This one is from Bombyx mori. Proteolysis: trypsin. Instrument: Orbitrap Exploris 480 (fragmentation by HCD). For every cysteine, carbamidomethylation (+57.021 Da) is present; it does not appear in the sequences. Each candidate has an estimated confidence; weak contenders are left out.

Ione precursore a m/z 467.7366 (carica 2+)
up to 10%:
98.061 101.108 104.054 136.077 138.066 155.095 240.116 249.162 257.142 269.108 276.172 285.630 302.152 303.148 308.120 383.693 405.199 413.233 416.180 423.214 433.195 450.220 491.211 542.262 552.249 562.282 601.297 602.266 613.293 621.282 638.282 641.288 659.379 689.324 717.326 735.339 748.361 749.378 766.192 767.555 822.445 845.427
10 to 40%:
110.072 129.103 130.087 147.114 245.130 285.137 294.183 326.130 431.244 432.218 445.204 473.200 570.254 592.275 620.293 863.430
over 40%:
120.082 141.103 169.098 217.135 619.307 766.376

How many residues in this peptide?
The peptide is 8 residues long.

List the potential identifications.
#1 APFGMHFK [0.99]

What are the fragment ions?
{"101.108": "immonium K", "104.054": "immonium M", "110.072": "immonium H", "120.082": "immonium F", "129.103": "y1-H2O", "130.087": "y1-NH3", "141.103": "a2", "147.114": "y1", "169.098": "b2", "217.135": "int. PF-CO", "245.130": "int. PF", "257.142": "int. HF-CO", "269.108": "int. MH", "276.172": "y2-H2O", "285.137": "int. HF", "294.183": "y2", "302.152": "int. PFG", "326.130": "int. GMH", "383.693": "y6^2", "413.233": "y3-H2O", "416.180": "int. MHF", "431.244": "y3", "432.218": "y7^2", "433.195": "int. PFGM", "473.200": "int. FGMH", "562.282": "y4", "570.254": "int. PFGMH", "613.293": "a6", "619.307": "y5", "641.288": "b6", "717.326": "int. PFGMHF", "766.376": "y6", "863.430": "y7"}

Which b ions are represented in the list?
b2 and b6.

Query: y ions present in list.
y1, y2, y3, y4, y5, y6 and y7.

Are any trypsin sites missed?
No missed sites.